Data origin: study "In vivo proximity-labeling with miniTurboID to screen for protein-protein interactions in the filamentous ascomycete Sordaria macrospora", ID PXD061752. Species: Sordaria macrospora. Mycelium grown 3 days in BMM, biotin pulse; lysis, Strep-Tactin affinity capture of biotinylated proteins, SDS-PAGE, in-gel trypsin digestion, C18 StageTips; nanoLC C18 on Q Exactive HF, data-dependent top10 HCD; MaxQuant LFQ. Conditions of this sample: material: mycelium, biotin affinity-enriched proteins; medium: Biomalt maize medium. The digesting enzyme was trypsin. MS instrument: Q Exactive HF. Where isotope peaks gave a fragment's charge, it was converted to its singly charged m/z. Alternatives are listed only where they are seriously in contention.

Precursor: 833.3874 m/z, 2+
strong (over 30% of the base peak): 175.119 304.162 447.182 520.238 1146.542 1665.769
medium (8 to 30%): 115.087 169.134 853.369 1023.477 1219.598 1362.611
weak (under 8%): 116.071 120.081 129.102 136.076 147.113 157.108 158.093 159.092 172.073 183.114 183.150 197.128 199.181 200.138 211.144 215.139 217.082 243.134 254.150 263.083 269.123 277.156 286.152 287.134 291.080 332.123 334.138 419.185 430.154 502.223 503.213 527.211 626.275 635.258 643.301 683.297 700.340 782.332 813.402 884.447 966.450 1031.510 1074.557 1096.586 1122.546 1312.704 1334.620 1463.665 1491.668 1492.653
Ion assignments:
175.119	y1+
304.162	y2+
520.238	y4+
635.258	y5+
782.332	y6+
853.369	y7+
966.450	y8+
1023.477	y9+
1122.546	y10+
1219.598	y11+
291.080	b2+
447.182	b3+
643.301	b5+
813.402	b7+
884.447	b8+
1031.510	b9+
1146.542	b10+
1362.611	b12+
1491.668	b13+
157.108	y1-H2O+
158.093	y1-NH3+
286.152	y2-H2O+
287.134	y2-NH3+
502.223	y4-H2O+
503.213	y4-NH3+
430.154	b3-NH3+
527.211	b4-NH3+
626.275	b5-NH3+
683.297	b6-NH3+
263.083	a2+
419.185	a3+
1334.620	a12+
1463.665	a13+
1665.769	prec+
169.134	internal-PV-CO
197.128	internal-PV
217.082	internal-SE
254.150	internal-PVG
334.138	internal-AFD
120.081	immonium F
Peptide: C[Pyro-carbamidomethyl]FRPVGLAFDSEER
Match confidence: 75%